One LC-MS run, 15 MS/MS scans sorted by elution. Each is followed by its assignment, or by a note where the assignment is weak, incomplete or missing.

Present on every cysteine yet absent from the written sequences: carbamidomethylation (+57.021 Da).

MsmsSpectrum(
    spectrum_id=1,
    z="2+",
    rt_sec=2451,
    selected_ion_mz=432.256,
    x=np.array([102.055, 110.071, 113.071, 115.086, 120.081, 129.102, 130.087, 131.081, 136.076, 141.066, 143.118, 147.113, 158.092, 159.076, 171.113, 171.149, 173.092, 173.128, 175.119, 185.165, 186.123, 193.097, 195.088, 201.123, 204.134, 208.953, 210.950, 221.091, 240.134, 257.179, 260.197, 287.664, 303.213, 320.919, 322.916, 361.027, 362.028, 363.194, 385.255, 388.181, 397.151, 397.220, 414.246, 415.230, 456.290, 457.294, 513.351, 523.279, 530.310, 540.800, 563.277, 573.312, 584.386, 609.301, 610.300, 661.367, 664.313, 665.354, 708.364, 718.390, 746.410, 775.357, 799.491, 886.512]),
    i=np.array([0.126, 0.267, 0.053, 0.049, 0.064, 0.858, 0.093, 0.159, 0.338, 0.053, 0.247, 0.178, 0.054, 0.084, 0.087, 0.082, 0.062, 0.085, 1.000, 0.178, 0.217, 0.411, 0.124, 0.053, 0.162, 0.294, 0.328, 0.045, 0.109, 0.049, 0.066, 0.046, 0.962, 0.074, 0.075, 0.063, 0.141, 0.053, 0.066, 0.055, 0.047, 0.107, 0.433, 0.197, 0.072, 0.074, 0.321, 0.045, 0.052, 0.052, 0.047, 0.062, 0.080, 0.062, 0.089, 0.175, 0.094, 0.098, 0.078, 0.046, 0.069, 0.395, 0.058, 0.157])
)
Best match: unknown

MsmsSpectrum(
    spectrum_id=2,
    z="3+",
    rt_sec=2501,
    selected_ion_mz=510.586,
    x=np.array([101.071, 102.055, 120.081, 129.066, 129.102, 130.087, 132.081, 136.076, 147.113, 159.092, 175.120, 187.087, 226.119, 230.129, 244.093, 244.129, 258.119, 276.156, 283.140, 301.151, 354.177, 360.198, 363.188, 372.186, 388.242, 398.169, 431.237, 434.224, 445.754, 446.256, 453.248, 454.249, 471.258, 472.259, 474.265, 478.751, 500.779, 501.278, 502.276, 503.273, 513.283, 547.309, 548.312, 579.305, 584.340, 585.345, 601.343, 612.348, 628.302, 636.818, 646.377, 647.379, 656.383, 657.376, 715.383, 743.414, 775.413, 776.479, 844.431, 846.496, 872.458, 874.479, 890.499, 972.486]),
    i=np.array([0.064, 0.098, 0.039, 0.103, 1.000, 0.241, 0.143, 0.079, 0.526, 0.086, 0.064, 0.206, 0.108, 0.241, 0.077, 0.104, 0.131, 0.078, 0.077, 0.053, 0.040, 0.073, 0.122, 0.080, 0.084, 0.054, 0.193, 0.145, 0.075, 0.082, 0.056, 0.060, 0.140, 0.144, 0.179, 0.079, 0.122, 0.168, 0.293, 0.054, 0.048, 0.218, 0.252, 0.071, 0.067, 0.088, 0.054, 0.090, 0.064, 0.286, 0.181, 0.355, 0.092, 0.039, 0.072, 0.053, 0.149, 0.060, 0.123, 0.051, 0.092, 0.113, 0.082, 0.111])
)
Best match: not identified

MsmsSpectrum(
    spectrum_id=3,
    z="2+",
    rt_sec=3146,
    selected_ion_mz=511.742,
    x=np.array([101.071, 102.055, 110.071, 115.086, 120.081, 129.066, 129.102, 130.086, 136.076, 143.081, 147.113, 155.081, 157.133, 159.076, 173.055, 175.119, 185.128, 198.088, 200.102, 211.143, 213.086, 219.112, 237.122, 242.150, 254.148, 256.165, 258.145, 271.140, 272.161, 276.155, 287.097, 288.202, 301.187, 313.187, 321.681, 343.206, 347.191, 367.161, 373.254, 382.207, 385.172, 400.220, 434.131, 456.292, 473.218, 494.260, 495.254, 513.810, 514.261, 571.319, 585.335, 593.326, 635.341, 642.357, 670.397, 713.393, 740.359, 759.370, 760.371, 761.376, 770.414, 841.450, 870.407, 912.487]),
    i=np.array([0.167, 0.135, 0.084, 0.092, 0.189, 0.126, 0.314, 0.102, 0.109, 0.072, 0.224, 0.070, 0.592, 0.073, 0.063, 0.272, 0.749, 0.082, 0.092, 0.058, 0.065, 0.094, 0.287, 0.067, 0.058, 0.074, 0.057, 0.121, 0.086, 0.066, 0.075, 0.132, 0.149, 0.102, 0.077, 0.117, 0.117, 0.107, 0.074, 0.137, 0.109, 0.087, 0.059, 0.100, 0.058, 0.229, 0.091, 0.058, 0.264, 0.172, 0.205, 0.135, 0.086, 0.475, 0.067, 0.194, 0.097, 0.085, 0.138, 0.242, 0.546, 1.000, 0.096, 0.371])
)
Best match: GMNRDTAEK picked at isotope +1, 0.20; TDEM(ox)ELIR, 0.15
Peaks accounted for for the leading candidate: {"y1": 147.11, "y2": 276.16, "y3": 347.19, "y1-18": 129.10, "y1-17": 130.09, "y2-18": 258.15, "immonium E": 102.06}

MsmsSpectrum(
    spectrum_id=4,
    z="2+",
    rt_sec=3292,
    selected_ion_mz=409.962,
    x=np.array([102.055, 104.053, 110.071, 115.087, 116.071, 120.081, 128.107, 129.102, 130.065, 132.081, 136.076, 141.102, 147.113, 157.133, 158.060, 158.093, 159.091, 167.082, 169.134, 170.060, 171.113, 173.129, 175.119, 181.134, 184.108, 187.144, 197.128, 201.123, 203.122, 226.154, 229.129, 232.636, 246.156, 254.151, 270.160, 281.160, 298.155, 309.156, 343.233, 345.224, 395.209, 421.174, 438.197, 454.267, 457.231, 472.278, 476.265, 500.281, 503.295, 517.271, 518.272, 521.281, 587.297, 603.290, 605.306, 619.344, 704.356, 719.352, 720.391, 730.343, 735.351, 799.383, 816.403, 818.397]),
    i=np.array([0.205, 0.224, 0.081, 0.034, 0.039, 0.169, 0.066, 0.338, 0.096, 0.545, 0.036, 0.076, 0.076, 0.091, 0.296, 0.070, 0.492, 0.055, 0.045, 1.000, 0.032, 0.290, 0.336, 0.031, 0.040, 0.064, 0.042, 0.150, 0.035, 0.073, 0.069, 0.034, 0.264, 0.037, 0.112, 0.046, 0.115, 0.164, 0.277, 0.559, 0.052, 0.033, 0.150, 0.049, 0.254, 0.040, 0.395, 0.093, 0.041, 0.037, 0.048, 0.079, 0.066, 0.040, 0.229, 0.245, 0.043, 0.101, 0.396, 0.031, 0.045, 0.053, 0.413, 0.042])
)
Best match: unknown
Several fragments fit a peptide of similar m/z: WKPPNEMVAR (3+, m/z 409.88): y1 175.12, y2 246.16, y3 345.22, y4 476.27, y5 605.31, y6 719.35, y7 816.40

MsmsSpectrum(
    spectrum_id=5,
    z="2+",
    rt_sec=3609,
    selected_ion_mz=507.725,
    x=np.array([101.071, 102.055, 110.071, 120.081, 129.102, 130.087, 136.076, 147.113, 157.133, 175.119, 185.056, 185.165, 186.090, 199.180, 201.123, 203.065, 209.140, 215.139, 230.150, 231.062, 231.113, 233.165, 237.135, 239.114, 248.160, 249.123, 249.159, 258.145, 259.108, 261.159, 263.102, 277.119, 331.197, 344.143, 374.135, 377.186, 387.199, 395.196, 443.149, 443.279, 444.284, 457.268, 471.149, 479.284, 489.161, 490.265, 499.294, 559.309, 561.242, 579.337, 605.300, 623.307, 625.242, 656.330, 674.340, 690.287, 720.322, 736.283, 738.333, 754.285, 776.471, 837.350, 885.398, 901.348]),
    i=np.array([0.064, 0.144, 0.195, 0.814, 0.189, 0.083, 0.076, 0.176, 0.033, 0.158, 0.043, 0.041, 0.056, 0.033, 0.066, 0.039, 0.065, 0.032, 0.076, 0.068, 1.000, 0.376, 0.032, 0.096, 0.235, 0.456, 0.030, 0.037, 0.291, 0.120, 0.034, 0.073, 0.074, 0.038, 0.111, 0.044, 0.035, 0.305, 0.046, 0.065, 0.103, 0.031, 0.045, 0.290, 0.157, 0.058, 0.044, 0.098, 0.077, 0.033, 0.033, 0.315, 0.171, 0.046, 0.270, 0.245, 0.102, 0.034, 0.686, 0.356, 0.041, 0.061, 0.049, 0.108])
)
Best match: EFDDLM(ox)TK, 0.90
Peaks accounted for: {"y1": 147.11, "y2": 248.16, "y3": 395.20, "y5": 623.31, "y6": 738.33, "y7": 885.40, "b2": 277.12, "y1-18": 129.10, "y1-17": 130.09, "y2-18": 230.15, "y3-64": 331.20, "y3-18": 377.19, "y4-64": 444.28, "y4-18": 490.27, "y5-64": 559.31, "y5-18": 605.30, "y6-64": 674.34, "y6-18": 720.32, "b2-18": 259.11, "b3-18": 374.14, "b4-18": 489.16, "a1": 102.06, "a2": 249.12, "internal-DD-28": 203.07, "internal-DD": 231.06, "internal-FD": 263.10, "internal-DDL": 344.14, "immonium F": 120.08}

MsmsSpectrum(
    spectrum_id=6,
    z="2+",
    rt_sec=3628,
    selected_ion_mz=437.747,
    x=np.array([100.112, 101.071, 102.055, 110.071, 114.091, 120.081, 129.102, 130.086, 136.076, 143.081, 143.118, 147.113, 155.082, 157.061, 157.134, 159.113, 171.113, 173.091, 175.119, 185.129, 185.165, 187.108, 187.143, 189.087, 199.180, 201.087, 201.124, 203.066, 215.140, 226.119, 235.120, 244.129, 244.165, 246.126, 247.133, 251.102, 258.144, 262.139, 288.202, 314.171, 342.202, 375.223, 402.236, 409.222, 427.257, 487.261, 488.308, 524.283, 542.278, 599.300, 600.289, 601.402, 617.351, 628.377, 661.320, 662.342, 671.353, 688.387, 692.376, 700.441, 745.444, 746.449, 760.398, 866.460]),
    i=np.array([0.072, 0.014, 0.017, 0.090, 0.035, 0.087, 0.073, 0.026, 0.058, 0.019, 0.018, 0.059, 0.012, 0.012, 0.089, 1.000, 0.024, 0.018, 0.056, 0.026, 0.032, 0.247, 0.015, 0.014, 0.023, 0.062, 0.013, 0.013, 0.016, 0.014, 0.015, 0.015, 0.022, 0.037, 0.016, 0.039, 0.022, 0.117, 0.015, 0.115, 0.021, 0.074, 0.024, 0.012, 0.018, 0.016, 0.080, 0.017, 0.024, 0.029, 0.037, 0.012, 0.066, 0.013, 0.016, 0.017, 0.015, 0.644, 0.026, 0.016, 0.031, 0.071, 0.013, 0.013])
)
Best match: SVAELIDK, 0.95
Peaks accounted for: {"y1": 147.11, "y2": 262.14, "y3": 375.22, "y4": 488.31, "y5": 617.35, "y6": 688.39, "b2": 187.11, "b3": 258.14, "y1-18": 129.10, "y1-17": 130.09, "y2-18": 244.13, "a2": 159.11, "internal-VA-28": 143.12, "internal-VA": 171.11, "internal-AE-28": 173.09, "internal-AE": 201.09, "internal-AEL": 314.17, "internal-LID": 342.20, "internal-AELI": 427.26, "immonium E": 102.06}

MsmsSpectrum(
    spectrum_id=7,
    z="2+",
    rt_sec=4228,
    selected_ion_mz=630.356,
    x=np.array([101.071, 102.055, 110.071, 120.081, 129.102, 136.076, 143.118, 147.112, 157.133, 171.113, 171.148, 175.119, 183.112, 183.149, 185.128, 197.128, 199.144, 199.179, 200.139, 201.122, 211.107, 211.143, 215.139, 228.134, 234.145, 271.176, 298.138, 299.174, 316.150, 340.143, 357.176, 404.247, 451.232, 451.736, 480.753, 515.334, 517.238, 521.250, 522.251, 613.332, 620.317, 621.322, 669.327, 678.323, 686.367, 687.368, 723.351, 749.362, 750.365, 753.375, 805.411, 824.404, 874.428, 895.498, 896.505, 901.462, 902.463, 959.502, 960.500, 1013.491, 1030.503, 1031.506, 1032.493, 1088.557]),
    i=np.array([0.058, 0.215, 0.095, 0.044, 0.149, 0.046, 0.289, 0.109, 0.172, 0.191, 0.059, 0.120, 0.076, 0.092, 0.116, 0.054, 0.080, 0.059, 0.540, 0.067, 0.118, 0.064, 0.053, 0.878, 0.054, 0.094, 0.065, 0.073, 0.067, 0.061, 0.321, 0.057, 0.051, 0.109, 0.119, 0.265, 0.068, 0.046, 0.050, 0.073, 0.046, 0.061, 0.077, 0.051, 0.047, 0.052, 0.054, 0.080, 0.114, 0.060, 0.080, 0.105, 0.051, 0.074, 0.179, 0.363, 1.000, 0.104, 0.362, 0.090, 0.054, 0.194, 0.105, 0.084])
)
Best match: no peptide assigned
Several fragments fit a peptide of similar m/z: AVGAPIEVAGM(ox)AR (2+, m/z 629.33): b2 171.11, y1 175.12, b3 228.13, y5 521.25, y6 620.32, y7 749.36, y9 959.50

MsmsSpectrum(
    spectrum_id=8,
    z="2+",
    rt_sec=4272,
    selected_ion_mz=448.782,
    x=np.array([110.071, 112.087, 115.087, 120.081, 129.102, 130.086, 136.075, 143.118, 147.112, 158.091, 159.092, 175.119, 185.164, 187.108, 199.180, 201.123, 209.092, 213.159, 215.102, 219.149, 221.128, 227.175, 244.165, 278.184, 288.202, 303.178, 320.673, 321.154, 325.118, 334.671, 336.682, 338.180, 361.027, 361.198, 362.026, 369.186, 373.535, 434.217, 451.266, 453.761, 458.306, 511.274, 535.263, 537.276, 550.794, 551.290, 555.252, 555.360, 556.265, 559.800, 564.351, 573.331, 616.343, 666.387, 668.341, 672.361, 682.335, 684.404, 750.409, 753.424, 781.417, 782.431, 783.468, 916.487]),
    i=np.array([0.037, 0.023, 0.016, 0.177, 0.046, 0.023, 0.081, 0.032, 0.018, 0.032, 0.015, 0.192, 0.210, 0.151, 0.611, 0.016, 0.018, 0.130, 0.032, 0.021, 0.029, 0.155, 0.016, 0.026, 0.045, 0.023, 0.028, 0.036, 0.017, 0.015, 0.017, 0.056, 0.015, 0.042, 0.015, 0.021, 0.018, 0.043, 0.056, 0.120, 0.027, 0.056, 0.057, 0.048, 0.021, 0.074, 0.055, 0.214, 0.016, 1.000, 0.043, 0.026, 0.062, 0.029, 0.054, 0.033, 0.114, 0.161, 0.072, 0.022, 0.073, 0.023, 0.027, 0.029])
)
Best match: LVEPGILR, 0.95
Peaks accounted for: {"y1": 175.12, "y2": 288.20, "y4": 458.31, "y5": 555.36, "y5(2+)": 278.18, "y6": 684.40, "y7": 783.47, "b2": 213.16, "y1-17": 158.09, "y6-18": 666.39, "a2": 185.16, "immonium R-17": 112.09}
Probably mixed in: LLPDRGELLYR (3+, m/z 448.92): b2 227.18, y2 338.18, y3 451.27, y4 564.35, y6 750.41, b7 781.42

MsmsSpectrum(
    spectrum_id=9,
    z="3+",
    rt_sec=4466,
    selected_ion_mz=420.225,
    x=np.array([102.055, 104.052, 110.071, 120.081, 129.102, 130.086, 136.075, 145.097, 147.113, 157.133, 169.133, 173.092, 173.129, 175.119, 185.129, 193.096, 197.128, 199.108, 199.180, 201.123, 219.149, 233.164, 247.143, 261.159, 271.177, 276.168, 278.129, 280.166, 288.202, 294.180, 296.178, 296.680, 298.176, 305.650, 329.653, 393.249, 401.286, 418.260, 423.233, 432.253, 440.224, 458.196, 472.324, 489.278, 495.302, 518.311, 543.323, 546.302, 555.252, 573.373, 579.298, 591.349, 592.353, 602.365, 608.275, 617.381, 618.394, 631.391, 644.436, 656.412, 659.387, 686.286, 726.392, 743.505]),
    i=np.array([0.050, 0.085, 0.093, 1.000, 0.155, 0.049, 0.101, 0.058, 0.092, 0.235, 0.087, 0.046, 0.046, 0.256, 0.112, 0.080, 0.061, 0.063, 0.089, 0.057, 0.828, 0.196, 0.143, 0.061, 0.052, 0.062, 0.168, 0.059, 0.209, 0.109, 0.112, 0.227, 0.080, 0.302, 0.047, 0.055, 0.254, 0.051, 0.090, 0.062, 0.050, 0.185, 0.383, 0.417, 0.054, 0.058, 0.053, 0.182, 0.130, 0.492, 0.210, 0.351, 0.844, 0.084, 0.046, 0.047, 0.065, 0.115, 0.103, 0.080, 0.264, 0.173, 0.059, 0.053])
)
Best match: DLDEEGKALLR, 0.70
Peaks accounted for: {"y1": 175.12, "y2": 288.20, "y3": 401.29, "y4": 472.32, "y2-17": 271.18, "a2": 201.12, "immonium E": 102.06}
Probably mixed in: LREFILGGVTR (3+, m/z 420.92): y2 276.17, y5 489.28, b4 546.30, y6 602.37, b5 659.39

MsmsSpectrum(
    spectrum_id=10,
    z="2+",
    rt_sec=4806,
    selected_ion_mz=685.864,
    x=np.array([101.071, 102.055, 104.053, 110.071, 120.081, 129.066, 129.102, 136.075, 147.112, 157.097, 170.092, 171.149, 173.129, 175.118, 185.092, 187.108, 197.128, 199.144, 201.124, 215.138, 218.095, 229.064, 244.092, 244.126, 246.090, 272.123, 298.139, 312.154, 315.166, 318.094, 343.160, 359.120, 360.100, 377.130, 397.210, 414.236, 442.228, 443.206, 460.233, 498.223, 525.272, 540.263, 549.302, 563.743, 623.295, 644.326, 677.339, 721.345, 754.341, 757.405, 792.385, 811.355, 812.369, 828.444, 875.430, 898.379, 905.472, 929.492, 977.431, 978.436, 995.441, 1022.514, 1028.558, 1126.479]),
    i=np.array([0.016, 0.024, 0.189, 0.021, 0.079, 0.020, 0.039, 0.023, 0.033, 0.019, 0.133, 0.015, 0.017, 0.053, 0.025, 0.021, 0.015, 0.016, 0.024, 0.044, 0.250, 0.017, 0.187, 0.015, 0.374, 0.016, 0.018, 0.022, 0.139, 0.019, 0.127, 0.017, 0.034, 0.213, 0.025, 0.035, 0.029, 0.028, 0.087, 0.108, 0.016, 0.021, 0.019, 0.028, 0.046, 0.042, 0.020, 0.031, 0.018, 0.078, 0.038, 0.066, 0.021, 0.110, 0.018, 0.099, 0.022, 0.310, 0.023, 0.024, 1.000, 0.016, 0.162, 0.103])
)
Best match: unidentified
Several fragments fit a peptide of similar m/z: NMMPSGMYPGMR (2+, m/z 686.29): y1 175.12, b2 246.09, b3 377.13, y4 460.23, y5 623.30, y6 754.34, y7 811.36, y9 995.44, y10 1126.48

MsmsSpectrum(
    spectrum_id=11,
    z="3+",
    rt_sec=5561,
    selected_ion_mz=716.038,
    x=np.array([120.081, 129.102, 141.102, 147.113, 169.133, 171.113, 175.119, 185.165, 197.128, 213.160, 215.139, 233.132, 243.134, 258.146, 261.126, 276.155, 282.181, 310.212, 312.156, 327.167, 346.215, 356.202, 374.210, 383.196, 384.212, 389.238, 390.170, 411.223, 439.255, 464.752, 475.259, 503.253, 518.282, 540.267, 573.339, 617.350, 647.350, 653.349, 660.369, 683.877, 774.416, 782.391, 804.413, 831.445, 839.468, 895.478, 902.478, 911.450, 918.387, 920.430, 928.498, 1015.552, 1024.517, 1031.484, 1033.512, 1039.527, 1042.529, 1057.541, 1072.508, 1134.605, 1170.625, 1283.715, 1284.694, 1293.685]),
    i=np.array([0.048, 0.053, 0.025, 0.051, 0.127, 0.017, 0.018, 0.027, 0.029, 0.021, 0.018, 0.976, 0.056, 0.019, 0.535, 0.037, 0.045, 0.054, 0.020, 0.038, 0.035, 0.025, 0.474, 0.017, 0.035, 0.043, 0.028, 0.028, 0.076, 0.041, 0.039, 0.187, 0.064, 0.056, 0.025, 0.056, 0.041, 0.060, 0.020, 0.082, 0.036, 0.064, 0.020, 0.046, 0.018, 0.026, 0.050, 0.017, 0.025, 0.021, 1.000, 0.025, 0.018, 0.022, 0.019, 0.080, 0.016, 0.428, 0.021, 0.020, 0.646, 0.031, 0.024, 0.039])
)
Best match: none found
Several fragments fit a peptide of similar m/z: M(ox)ILEPDVVEIEK (2+, m/z 715.88): y1 147.11, b2 261.13, y2 276.16, b3 374.21, y3 389.24, b4 503.25, y4 518.28, y5 617.35, y7 831.45, y8 928.50, y9 1057.54, y10 1170.63, y11 1283.72

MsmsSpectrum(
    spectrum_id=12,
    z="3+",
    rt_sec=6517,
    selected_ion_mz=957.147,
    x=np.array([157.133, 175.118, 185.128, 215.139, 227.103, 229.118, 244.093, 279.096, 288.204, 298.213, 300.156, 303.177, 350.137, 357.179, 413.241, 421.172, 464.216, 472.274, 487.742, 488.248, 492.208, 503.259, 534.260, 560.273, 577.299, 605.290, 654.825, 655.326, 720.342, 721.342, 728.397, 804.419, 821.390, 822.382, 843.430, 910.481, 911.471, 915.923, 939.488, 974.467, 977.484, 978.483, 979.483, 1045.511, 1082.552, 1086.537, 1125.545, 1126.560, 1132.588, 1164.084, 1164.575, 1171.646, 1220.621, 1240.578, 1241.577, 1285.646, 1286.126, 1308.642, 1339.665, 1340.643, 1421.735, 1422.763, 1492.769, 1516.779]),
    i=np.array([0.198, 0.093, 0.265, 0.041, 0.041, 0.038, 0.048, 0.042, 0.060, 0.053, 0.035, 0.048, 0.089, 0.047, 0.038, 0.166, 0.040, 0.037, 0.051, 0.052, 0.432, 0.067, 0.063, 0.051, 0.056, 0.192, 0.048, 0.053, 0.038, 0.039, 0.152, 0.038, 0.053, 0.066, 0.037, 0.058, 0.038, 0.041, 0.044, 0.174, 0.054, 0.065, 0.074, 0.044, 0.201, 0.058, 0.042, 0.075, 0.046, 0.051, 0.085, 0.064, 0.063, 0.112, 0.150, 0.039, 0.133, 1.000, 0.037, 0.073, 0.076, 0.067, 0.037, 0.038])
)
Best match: unknown
Several fragments fit a peptide of similar m/z: ALIDQGVDILTQHTDTTAPM(ox)QVAEQR (3+, m/z 956.48): y1 175.12, b2 185.13, b3 298.21, y2 303.18, b4 413.24, y4 503.26, y8 974.47, y9 1045.51

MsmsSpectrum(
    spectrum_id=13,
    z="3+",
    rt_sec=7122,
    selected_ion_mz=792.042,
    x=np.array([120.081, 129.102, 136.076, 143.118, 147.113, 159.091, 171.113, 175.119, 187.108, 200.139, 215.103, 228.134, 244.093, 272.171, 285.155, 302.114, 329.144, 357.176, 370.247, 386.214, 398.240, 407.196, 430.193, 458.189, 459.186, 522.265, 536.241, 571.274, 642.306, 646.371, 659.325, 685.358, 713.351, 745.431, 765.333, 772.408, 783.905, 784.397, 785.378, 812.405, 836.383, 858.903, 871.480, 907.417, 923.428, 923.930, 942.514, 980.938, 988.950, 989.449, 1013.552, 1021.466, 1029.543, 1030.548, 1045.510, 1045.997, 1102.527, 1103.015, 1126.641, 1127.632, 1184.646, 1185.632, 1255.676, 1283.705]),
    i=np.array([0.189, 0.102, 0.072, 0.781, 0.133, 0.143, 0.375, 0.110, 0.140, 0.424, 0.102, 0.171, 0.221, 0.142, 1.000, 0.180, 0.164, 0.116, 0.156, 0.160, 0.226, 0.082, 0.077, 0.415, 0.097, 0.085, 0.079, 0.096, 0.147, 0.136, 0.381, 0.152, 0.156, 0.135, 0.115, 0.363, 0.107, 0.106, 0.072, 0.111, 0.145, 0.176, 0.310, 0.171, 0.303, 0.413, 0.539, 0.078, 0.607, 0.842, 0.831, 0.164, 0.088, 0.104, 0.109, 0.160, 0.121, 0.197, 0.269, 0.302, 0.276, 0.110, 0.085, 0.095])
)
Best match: no confident match
Several fragments fit a peptide of similar m/z: DVNELAAVIHEAFR (2+, m/z 792.41): y1 175.12, b2 215.10, b3 329.14, b4 458.19, y4 522.27, b5 571.27, b6 642.31, y5 659.33, b7 713.35, y6 772.41, y7 871.48, y8 942.51, y9 1013.55, y10 1126.64, y11 1255.68

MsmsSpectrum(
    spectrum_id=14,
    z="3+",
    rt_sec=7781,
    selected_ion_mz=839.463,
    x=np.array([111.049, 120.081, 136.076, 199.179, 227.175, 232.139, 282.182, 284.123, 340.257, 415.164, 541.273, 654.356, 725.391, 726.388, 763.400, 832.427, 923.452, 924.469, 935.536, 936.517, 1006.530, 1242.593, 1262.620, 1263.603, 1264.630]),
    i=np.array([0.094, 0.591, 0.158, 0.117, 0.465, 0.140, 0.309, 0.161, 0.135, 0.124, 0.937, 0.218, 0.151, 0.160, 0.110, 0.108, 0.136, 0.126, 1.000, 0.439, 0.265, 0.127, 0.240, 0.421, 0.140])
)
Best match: LLLPGDLDGSPALTFAPLALPPDGR, 0.90
Peaks accounted for: {"y2": 232.14, "y5": 541.27, "y6": 654.36, "y7": 725.39, "y9": 935.54, "b2": 227.18, "b3": 340.26, "a2": 199.18, "internal-PAL": 282.18, "immonium F": 120.08}

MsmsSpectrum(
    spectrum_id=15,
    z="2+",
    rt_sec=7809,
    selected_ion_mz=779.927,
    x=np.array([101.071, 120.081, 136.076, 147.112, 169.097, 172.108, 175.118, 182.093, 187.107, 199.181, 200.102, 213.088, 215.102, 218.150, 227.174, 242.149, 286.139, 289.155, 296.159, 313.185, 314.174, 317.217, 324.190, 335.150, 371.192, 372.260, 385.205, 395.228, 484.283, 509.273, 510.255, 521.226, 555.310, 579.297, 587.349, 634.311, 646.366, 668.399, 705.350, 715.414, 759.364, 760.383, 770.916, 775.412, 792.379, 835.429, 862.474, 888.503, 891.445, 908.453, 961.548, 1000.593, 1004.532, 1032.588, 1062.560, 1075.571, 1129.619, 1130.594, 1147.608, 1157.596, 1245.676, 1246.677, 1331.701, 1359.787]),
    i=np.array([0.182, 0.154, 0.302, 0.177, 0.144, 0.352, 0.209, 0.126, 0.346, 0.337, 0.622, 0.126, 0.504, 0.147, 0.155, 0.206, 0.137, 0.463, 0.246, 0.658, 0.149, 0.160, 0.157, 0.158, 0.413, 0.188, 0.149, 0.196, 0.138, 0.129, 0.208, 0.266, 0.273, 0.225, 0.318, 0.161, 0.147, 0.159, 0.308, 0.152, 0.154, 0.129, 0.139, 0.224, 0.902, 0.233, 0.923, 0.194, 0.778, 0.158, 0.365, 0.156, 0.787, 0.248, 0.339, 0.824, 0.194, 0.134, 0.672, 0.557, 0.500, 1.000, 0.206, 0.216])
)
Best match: DVVGLALVSALWCR, 0.99
Peaks accounted for: {"y1": 175.12, "y2": 335.15, "y3": 521.23, "y4": 634.31, "y5": 705.35, "y6": 792.38, "y7": 891.45, "y8": 1004.53, "y9": 1075.57, "y11": 1245.68, "b2": 215.10, "b3": 314.17, "b4": 371.19, "b6": 555.31, "b7": 668.40, "b3-18": 296.16, "a2": 187.11, "prec-18(2+)": 770.92, "internal-GLA": 242.15}
Probably mixed in: QAIVDAVFQGAAAVAK (2+, m/z 779.93): y1 147.11, b2 200.10, y2 218.15, b3 313.19, y3 317.22, y7 587.35, y9 862.47, y10 961.55, y11 1032.59, y12 1147.61, y13 1246.68

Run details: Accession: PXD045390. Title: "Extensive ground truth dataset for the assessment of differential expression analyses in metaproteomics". Peptides were produced with trypsin as the protease. Spectra from Orbitrap Exploris 480, fragmentation method HCD.